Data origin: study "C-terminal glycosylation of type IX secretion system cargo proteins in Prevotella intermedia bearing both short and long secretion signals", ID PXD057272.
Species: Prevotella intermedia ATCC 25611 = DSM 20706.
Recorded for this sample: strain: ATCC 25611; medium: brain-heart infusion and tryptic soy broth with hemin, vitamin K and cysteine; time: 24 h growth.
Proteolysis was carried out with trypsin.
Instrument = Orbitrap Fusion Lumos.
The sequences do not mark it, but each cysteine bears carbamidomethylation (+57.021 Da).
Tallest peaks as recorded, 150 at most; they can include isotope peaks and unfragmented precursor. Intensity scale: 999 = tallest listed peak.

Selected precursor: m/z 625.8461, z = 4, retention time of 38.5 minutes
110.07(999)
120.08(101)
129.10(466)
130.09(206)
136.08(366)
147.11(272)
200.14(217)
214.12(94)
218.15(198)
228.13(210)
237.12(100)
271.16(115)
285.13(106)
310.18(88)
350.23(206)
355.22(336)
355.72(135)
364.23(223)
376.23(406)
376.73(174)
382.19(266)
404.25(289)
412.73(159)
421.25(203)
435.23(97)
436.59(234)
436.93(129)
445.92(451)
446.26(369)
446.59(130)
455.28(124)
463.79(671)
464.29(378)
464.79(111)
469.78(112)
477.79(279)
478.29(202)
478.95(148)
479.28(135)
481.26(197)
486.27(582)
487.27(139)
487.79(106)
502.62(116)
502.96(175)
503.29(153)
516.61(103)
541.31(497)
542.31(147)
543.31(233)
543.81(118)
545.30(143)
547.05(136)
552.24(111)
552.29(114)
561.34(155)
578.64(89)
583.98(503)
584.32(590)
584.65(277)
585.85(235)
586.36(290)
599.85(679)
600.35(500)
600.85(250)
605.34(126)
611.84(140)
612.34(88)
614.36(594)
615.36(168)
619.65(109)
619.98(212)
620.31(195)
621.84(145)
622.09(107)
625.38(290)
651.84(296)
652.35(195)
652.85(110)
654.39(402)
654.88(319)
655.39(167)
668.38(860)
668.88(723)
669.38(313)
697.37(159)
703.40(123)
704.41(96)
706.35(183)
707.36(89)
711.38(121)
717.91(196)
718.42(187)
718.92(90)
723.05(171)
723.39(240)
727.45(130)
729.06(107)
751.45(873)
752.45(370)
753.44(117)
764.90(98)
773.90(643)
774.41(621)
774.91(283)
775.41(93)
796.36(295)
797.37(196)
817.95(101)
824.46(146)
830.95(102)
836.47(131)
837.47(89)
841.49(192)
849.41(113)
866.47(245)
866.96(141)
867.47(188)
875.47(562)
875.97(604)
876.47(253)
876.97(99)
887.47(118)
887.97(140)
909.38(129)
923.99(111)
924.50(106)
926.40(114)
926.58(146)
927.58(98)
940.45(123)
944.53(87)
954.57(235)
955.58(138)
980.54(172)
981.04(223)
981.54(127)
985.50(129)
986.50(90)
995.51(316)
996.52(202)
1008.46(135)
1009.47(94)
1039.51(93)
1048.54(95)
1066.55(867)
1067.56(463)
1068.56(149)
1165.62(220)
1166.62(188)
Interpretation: RLTDKINIPFHVAEDPLHSVAK
Estimated probability: 0.99
Not ruled out: -
Calculated mass: 2499.3598 Da
Species: Prevotella intermedia
Residues whose order the peaks leave open: R1-D4, P9-F10, S19-V20
Identified fragments: Imm-H at 110.07, Imm-F at 120.08, y1-H2O at 129.10, y1-NH3 at 130.09, y1 at 147.11, y2-H2O at 200.14, y2 at 218.15, int. IN at 228.13, y5^2 at 271.16, int. FH at 285.13, b6-H2O^2 at 355.22, b6-H2O^2 13C at 355.72, b6^2 at 364.23, y7^2 at 376.23, y7^2 13C at 376.73, int. PFH at 382.19, y4 at 404.25, b7-NH3^2 at 412.73, b7^2 at 421.25, int. PLHS at 435.23, b11^3 at 445.92, b11^3 13C at 446.26, b11^3 13C2 at 446.59, b8^2 at 477.79, b8^2 13C at 478.29, b12^3 at 478.95, b12^3 13C at 479.28, int. PFHV at 481.26, b4 at 486.27, b4 13C at 487.27, b13^3 at 502.62, b13^3 13C at 502.96, b13^3 13C2 at 503.29, y5 at 541.31, y5 13C at 542.31, int. PFHVA at 552.29, b15^3 at 583.98, b15^3 13C at 584.32, b15^3 13C2 at 584.65, b10^2 at 599.85, b10^2 13C at 600.35, b10^2 13C2 at 600.85, int. PLHSVA at 605.34, b5 at 614.36, b5 13C at 615.36, y12^2 at 651.84, y12^2 13C at 652.35, y12^2 13C2 at 652.85, b11^2 at 668.38, b11^2 13C at 668.88, b11^2 13C2 at 669.38, b12^2 at 717.91, b12^2 13C at 718.42, b12^2 13C2 at 718.92, b6 at 727.45, y7 at 751.45, y7 13C at 752.45, b13^2 at 753.44, y14-H2O^2 at 764.90, y14^2 at 773.90, y14^2 13C at 774.41, y14^2 13C2 at 774.91, y14^2 13C3 at 775.41, b14^2 at 817.95, b7-NH3 at 824.46, b7 at 841.49, y8 at 866.47, b15-NH3^2 at 866.96, y8 13C at 867.47, b15^2 at 875.47, b15^2 13C at 875.97, b15^2 13C2 at 876.47, b15^2 13C3 at 876.97, y16^2 at 887.47, y16^2 13C at 887.97, b16^2 at 923.99, b16^2 13C at 924.50, a8 at 926.58, a8 13C at 927.58, b8 at 954.57, b8 13C at 955.58, b17^2 at 980.54, b17^2 13C at 981.04, b17^2 13C2 at 981.54, y9 at 995.51, y9 13C at 996.52, y10-H2O at 1048.54, y10 at 1066.55, y10 13C at 1067.56, y10 13C2 at 1068.56, y11 at 1165.62, y11 13C at 1166.62